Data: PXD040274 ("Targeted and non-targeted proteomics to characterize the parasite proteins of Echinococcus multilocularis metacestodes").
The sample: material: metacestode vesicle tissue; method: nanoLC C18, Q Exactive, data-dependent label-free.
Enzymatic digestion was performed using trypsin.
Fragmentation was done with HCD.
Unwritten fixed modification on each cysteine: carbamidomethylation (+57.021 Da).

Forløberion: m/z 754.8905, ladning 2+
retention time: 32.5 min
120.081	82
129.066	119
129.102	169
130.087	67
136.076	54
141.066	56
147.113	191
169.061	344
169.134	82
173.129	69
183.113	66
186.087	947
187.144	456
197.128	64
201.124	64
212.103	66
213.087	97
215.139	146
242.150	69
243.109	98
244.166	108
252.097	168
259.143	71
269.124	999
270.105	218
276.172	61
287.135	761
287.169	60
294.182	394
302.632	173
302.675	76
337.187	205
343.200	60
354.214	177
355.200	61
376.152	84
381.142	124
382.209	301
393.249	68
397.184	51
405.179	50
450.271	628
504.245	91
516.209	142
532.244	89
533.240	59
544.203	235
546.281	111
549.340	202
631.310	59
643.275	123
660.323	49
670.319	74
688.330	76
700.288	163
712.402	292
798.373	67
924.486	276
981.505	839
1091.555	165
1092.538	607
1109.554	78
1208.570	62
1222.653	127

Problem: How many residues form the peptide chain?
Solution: Residues: 14.

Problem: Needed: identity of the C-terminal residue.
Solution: The residue is lysine (K).

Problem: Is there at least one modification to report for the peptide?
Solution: None.

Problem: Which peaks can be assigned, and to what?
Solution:
F immonium 120.081
y1-H2O 129.102
y1-NH3 130.087
Y immonium 136.076
y1 147.113
b2-NH3 169.061
b2 186.087
internal TI-CO 187.144
internal TI-H2O 197.128
internal PD 213.087
internal TI 215.139
internal IQ 242.150
a3 259.143
b3-H2O 269.124
b3-NH3 270.105
y2-H2O 276.172
b3 287.135
y2 294.182
internal QTI 343.200
internal PDY 376.152
b4-H2O 382.209
y3 393.249
y4 450.271
internal PDYVG 532.244
y10-H2O++ 546.281
y5 549.340
internal PDYVGV 631.310
y6 712.402
y8 924.486
y9 981.505
y10-H2O 1091.555
y10-NH3 1092.538
y10 1109.554
y11 1222.653

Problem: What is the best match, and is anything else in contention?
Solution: GQTIQGPDYVGVFK
Est. probability: 99%
Alternative assignments: n/a

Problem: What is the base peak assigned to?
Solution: The ion b3-H2O accounts for m/z 269.124: the first 3 residues (GQT), charge 1+ after loss of water.

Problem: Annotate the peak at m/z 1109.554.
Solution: The ion y10 gives the peak at m/z 1109.554; it corresponds to the last 10 residues (QGPDYVGVFK), charge 1+.